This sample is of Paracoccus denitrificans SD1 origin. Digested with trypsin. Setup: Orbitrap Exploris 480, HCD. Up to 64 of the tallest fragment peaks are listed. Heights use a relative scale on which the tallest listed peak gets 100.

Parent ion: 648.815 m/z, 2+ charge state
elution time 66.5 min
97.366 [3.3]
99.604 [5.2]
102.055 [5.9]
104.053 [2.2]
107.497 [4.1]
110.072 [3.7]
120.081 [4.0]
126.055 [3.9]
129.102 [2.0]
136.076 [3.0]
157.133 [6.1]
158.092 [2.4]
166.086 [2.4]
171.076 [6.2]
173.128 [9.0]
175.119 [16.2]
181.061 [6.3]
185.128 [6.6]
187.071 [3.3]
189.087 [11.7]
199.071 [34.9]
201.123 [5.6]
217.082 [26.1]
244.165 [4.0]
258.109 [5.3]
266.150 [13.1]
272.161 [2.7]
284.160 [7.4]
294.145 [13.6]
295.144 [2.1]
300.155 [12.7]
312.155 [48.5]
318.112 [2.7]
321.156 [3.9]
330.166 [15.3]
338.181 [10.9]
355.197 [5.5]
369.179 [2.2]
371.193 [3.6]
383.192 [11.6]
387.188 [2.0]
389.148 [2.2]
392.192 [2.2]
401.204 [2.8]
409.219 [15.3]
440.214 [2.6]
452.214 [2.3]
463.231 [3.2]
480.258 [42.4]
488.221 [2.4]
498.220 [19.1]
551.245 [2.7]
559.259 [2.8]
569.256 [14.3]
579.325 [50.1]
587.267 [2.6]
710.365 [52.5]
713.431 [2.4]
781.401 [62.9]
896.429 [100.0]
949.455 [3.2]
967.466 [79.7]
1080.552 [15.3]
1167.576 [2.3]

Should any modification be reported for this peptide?
Modifications to report: none.

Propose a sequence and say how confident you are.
{"ESLADAMVAAYR": "99%"}

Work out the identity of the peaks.
102.055 a1, 104.053 imm. M, 136.076 imm. Y, 157.133 internal LA-28, 158.092 y1-17, 173.128 internal SL-28, 175.119 y1, 185.128 internal LA, 187.071 internal AD, 189.087 a2, 199.071 b2-18, 201.123 internal SL, 217.082 b2, 258.109 internal ADA, 272.161 internal SLA, 300.155 internal LAD, 312.155 b3-18, 318.112 internal DAM, 321.156 y2-17, 330.166 b3, 338.181 y2, 371.193 internal LADA, 383.192 b4-18, 387.188 internal SLAD, 389.148 internal ADAM, 392.192 y3-17, 401.204 b4, 409.219 y3, 463.231 y4-17, 480.258 y4, 498.220 b5-18, 569.256 b6-18, 579.325 y5, 587.267 b6, 710.365 y6, 781.401 y7, 896.429 y8, 949.455 y9-18, 967.466 y9, 1080.552 y10, 1167.576 y11

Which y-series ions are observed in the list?
y1, y2, y3, y4, y5, y6, y7, y8, y9, y10 and y11.

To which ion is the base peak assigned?
The peak at m/z 896.429 comes from y8, that is, the last 8 residues (DAMVAAYR), charge 1+.

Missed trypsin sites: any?
No, none.

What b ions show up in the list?
b2, b3, b4 and b6.